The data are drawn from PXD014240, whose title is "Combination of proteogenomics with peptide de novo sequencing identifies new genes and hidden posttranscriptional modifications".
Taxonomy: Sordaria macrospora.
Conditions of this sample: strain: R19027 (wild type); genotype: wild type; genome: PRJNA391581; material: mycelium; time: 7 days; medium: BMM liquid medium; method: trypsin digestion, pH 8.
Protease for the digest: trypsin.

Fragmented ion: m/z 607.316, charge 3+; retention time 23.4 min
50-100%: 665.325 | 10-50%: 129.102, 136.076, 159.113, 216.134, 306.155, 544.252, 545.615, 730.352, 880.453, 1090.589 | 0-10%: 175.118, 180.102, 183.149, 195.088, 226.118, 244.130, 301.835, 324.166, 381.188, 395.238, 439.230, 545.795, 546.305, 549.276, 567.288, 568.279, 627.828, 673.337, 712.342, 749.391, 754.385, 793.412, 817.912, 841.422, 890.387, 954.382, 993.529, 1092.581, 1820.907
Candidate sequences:
- SVHGSVYPLSKPEYTR (firm, 99%)
PTMs: none
Monoisotopic mass: 1818.9264 Da
Bond coverage: 10 of 15
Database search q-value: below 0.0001
Protein's organism: Sordaria macrospora
Annotation: 136.076 [Y immonium] | 159.113 [a2] | 175.118 [y1] | 195.088 [int. HG] | 216.134 [int. SK] | 226.118 [int. GSV-H2O] | 244.130 [int. GSV] | 306.155 [b3-H2O] | 324.166 [b3] | 381.188 [b4] | 439.230 [y3] | 545.795 [y9^2] | 549.276 [b6-H2O] | 567.288 [b6] | 665.325 [y5] | 712.342 [b7-H2O] | 730.352 [b7] | 793.412 [y6] | 880.453 [y7] | 993.529 [y8] | 1090.589 [y9]